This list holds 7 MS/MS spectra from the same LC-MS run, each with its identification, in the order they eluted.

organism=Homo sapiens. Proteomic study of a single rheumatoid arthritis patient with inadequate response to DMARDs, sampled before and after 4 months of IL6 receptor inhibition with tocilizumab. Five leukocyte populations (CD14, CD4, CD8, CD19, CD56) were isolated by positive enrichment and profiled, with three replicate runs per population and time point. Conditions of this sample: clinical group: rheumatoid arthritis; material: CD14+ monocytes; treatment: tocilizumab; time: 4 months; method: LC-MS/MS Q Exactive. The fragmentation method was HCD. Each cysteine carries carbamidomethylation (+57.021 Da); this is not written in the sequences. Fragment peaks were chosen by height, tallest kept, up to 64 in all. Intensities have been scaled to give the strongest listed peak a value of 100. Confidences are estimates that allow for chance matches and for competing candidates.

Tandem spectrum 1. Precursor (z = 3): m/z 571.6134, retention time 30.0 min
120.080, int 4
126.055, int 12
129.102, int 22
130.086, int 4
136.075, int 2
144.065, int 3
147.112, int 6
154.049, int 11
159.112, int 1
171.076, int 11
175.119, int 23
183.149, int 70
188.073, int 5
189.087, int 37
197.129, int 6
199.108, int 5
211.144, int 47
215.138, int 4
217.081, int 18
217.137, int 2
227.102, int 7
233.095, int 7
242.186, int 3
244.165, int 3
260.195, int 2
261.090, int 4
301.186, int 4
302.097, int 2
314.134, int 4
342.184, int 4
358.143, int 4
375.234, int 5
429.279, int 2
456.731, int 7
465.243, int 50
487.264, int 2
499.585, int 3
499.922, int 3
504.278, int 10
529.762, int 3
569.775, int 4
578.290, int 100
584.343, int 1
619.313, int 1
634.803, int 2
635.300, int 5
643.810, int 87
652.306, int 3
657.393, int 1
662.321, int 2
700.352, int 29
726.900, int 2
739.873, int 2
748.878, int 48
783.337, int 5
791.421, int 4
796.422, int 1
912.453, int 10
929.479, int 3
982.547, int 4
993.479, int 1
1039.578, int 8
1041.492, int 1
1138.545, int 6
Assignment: SEPIMPEPGRDETVR
Match confidence: 99%
Other contenders: none found
Elemental formula: C71H117N21O26S
Intensity explained: 80%
Species: Homo sapiens
Fragment annotation: 175.119 y1, 183.149 internal PI-CO, 189.087 a2, 199.108 internal EP-CO, 211.144 internal PI, 217.081 b2, 227.102 internal EP, 314.134 b3, 342.184 internal PIM, 358.143 internal MPE, 375.234 y3, 456.731 y8-NH3++, 465.243 y8++, 499.585 y13+++, 499.922 y13+++ M+1, 504.278 y4, 529.762 y9++, 569.775 y10-NH3++, 578.290 y10++, 634.803 y11-H2O++, 635.300 y11-NH3++, 643.810 y11++, 652.306 internal PEPGRD, 700.352 y12++, 739.873 y13-H2O++, 748.878 y13++, 912.453 y8-NH3, 929.479 y8, 1041.492 y9-NH3, 1138.545 y10-NH3

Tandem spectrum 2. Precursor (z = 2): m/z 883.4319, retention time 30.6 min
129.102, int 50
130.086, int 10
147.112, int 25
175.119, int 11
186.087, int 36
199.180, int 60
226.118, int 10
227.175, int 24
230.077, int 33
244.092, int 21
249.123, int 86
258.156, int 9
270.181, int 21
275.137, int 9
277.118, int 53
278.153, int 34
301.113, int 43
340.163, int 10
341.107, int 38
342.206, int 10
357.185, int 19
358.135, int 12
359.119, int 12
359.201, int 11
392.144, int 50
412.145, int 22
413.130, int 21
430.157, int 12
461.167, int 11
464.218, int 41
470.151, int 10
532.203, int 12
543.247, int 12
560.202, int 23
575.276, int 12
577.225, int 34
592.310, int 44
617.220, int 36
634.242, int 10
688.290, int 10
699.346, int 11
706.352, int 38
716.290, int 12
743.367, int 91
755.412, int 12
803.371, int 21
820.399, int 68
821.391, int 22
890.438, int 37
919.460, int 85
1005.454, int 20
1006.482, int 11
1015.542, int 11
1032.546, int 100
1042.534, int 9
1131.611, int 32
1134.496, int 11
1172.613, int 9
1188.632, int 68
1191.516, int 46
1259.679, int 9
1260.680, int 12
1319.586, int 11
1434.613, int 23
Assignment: FEDNAGVIVNNKGEMK selected as M+1
Match confidence: 90%
Other contenders: none found
Elemental formula: C75H121N21O26S
Intensity explained: 67%
Species: Homo sapiens
Fragment annotation: 129.102 y1-H2O, 130.086 y1-NH3, 147.112 y1, 186.087 internal NA, 230.077 internal DN, 249.123 a2, 270.181 internal GVI, 277.118 b2, 278.153 y2, 301.113 internal DNA, 341.107 internal EDN-H2O, 357.185 internal NNK, 358.135 internal DNAG, 359.119 internal EDN, 392.144 b3, 430.157 internal EDNA, 464.218 y4, 560.202 b5-NH3, 575.276 y5-NH3, 577.225 b5, 592.310 y5, 617.220 b6-NH3, 634.242 b6, 706.352 y6, 716.290 b7-NH3, 803.371 y7-NH3, 820.399 y7, 919.460 y8, 1015.542 y9-NH3, 1032.546 y9, 1131.611 y10, 1188.632 y11, 1259.679 y12, 1260.680 y12 M+1

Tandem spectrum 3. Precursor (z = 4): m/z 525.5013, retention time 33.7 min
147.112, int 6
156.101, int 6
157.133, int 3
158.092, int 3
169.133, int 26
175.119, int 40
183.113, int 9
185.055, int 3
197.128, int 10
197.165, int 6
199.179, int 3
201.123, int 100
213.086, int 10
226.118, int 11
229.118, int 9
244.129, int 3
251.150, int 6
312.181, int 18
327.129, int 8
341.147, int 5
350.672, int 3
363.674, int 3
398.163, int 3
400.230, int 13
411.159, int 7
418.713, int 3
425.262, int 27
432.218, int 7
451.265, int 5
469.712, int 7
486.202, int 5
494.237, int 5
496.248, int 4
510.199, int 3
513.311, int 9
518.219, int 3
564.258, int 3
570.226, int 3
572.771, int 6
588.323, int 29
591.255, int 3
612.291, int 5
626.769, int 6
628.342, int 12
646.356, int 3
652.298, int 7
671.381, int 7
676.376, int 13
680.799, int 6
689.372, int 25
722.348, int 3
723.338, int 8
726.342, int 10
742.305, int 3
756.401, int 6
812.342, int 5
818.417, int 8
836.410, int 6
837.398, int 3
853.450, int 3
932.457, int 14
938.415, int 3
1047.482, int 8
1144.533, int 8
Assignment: DLPVDKDGNPDNETYLHR selected as M+1
Match confidence: 90%
Other contenders: none found
Elemental formula: C89H136N26O33
Intensity explained: 57%
Fragment annotation: 158.092 y1-NH3, 169.133 internal PV-CO, 175.119 y1, 197.128 internal PV, 201.123 a2, 213.086 internal PD, 229.118 b2, 244.129 internal DK, 251.150 internal LH, 327.129 internal NPD, 425.262 y3, 564.258 y9-NH3++, 572.771 y9++, 588.323 y4, 689.372 y5, 818.417 y6, 932.457 y7, 1047.482 y8, 1144.533 y9

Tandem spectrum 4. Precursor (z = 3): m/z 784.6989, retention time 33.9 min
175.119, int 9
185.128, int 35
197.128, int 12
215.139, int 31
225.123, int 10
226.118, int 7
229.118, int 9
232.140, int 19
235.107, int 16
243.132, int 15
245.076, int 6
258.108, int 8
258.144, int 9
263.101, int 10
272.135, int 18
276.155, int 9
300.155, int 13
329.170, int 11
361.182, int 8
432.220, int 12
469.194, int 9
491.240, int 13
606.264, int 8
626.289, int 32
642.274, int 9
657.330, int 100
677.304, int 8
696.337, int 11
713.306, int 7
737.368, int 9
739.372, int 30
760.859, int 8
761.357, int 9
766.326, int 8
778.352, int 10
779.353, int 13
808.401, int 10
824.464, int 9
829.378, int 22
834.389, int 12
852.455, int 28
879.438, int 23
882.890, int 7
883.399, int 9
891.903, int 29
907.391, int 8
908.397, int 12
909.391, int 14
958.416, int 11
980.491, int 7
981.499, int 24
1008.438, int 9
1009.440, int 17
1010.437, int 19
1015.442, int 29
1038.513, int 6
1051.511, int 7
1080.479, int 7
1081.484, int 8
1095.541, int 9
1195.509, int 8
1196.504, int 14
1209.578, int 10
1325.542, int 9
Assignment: RDPQELLEGGNQGEGDPQAEGR
Match confidence: 99%
Other contenders: none found
Elemental formula: C94H150N32O39
Intensity explained: 51%
Species: Homo sapiens
Fragment annotation: 175.119 y1, 215.139 internal EL-CO, 225.123 internal EL-H2O, 226.118 internal PQ, 232.140 y2, 243.132 internal EL, 258.108 internal QE, 272.135 b2, 300.155 internal LEG, 329.170 y6++, 361.182 y3, 432.220 y4, 626.289 b5, 657.330 y6, 739.372 b6, 824.464 a7, 829.378 y8, 852.455 b7, 958.416 y9, 981.499 b8, 1015.442 y10, 1038.513 b9, 1080.479 b21-H2O++, 1095.541 b10, 1209.578 b11

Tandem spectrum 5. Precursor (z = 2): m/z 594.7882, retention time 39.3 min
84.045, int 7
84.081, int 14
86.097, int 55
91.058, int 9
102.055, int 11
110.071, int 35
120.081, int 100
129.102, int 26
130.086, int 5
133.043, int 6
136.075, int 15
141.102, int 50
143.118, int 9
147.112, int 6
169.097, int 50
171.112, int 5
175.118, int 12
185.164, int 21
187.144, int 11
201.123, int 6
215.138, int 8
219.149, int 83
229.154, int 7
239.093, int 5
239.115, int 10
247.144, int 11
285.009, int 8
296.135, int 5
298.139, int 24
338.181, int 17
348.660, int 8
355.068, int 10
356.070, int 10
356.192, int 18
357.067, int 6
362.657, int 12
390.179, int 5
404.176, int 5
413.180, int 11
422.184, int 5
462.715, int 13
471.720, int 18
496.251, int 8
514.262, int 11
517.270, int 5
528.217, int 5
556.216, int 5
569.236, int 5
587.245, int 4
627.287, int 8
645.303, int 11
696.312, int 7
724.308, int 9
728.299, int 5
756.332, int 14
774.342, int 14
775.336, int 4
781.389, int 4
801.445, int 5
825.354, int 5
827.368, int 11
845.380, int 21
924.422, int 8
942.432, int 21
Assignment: FVPAEMGTHTV
Match confidence: 99%
Other contenders: none found
Elemental formula: C53H81N13O16S
Intensity explained: 62%
Species: Homo sapiens
Fragment annotation: 84.045 E-H2O immonium, 102.055 E immonium, 110.071 H immonium, 120.081 F immonium, 141.102 internal PA-CO, 169.097 internal PA, 201.123 y2-H2O, 219.149 a2, 239.115 internal TH, 247.144 b2, 296.135 internal GTH, 298.139 internal PAE, 338.181 y3-H2O, 356.192 y3, 462.715 y9-H2O++, 471.720 y9++, 496.251 y5-H2O, 514.262 y5, 587.245 internal PAEMGT, 627.287 y6-H2O, 645.303 y6, 756.332 y7-H2O, 774.342 y7, 827.368 y8-H2O, 845.380 y8, 924.422 y9-H2O, 942.432 y9

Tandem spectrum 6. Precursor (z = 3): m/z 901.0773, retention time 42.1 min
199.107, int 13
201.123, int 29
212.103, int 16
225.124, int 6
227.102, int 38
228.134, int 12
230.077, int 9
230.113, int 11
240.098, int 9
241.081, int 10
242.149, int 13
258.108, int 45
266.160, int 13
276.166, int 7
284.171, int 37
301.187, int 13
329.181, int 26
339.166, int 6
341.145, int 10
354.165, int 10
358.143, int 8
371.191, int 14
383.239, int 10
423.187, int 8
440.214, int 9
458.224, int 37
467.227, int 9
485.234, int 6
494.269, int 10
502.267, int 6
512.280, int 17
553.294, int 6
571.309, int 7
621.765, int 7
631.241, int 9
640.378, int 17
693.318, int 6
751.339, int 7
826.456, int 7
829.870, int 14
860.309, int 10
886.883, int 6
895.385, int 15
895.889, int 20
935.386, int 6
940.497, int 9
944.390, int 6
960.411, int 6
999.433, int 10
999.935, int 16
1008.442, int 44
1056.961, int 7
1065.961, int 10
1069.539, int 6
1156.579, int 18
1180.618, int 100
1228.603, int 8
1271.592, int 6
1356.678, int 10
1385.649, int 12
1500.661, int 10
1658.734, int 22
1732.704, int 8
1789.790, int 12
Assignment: SLQELNPEMGTDNDSENWKEVHK selected as M+1
Match confidence: 85%
Other contenders: other (prob. 15%)
Elemental formula: C113H174N32O43S
Intensity explained: 74%
Species: Homo sapiens
Fragment annotation: 199.107 internal PE-CO, 201.123 b2, 212.103 internal NP, 227.102 internal PE, 228.134 internal LN, 230.077 internal DN, 230.113 internal QE-CO, 240.098 internal QE-H2O, 242.149 internal LQ, 258.108 internal QE, 266.160 y2-H2O, 284.171 y2, 301.187 a3, 329.181 b3, 341.145 internal NPE, 358.143 internal PEM, 371.191 internal LQE, 383.239 y3, 440.214 b4-H2O, 458.224 b4, 485.234 internal QELN, 494.269 y4-H2O, 512.280 y4, 553.294 b5-H2O, 571.309 b5, 631.241 internal PEMGTD, 640.378 y5, 693.318 y11++, 826.456 y6, 829.870 y14++, 886.883 y15-NH3++, 895.385 y15++, 895.889 y15++ M+1, 940.497 y7, 999.433 y17-H2O++, 999.935 y17-NH3++, 1008.442 y17++, 1056.961 y18-NH3++, 1069.539 y8, 1156.579 y9, 1271.592 y10, 1385.649 y11, 1500.661 y12, 1658.734 y14, 1789.790 y15

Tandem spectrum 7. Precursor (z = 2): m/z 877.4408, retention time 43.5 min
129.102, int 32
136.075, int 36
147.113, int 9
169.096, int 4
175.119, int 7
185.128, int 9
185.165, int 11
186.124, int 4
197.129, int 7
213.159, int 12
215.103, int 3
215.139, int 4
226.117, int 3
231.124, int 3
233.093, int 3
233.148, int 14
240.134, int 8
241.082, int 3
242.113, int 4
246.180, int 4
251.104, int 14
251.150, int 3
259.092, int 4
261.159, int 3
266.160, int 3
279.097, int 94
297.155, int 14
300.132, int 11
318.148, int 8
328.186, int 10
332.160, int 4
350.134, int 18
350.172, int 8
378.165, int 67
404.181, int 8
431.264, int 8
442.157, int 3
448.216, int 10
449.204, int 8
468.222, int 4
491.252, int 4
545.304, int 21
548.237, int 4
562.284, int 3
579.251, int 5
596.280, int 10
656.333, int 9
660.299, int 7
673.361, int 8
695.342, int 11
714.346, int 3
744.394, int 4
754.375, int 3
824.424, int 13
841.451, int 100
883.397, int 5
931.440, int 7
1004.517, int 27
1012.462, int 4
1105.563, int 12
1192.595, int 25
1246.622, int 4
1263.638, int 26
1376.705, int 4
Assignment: YDVIASTYPAQNGQVK
Match confidence: 99%
Other contenders: none found
Elemental formula: C78H120N20O26
Intensity explained: 78%
Species: Homo sapiens
Fragment annotation: 129.102 y1-H2O, 136.075 Y immonium, 147.113 y1, 169.096 internal PA, 185.128 internal IA, 185.165 internal VI-CO, 213.159 internal VI, 215.103 internal DV, 246.180 y2, 251.104 a2, 279.097 b2, 297.155 internal PAQ, 300.132 internal QNG, 328.186 internal DVI, 332.160 internal YPA, 350.172 a3, 378.165 b3, 431.264 y4, 449.204 internal STYP, 468.222 internal PAQNG, 491.252 b4, 545.304 y5, 562.284 b5, 596.280 internal PAQNGQ, 656.333 y6-NH3, 673.361 y6, 744.394 y7, 824.424 y8-NH3, 841.451 y8, 1004.517 y9, 1105.563 y10, 1192.595 y11, 1263.638 y12, 1376.705 y13